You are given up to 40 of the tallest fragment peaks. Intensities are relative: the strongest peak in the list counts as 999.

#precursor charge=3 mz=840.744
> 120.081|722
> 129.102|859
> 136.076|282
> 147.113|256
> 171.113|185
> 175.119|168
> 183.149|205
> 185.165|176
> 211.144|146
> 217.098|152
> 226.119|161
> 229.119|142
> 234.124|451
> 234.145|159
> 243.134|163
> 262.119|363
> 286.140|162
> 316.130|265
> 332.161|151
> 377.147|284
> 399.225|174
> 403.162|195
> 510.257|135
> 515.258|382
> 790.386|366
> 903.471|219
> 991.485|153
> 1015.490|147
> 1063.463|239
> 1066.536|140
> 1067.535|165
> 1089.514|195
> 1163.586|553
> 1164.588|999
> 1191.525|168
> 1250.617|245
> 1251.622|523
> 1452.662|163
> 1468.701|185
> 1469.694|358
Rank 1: no confident match

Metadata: Source organism: Borreliella burgdorferi. Experimental condition: run type: fraction series; strain: B31-5A4; extract: total proteome, high pH reversed-phase fractionation; fraction: fraction 9.